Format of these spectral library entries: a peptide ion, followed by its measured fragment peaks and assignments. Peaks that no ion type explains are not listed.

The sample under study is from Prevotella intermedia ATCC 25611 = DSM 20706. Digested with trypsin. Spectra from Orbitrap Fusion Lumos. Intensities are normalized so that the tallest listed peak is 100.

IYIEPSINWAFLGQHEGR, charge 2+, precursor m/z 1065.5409
136.075  16 immonium Y
185.092  6 internal PS
232.140  12 y2
243.133  12 internal IE
249.159  57 a2
277.154  98 b2
280.165  6 internal PSI-H2O
298.176  4 internal PSI
361.182  6 y3
390.238  17 b3
406.197  11 internal YIE
412.218  12 internal PSIN
491.286  4 a4
498.241  13 y4
519.281  9 b4
598.299  5 internal PSINW
626.300  4 y5
683.321  34 y6
796.405  24 y7
797.890  3 y14-NH3 2+
806.404  28 y14 2+
861.920  6 y15-H2O 2+
943.473  40 y8
1014.509  44 y9
1200.588  28 y10
1297.603  6 y11-NH3
1314.630  50 y11
1427.711  9 y12
1514.747  11 y13
1593.790  4 y14-H2O
1594.776  9 y14-NH3
1611.797  100 y14
1722.824  4 y15-H2O
1723.830  6 y15-NH3
1740.839  17 y15
1853.917  8 y16
ID confidence: 0.99

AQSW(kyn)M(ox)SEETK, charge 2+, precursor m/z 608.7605
129.102  32 y1-H2O
147.112  19 y1
183.076  46 b2-NH3
200.102  71 b2
248.160  20 y2
288.134  32 y5-H2O 2+
425.150  10 internal SW(kyn)M(ox)
564.238  10 y9-H2O 2+
593.278  30 y5
676.317  10 y6-CH4SO
740.312  23 y6
930.391  15 y7
953.419  65 y8-CH4SO
1017.417  100 y8
ID confidence: 0.90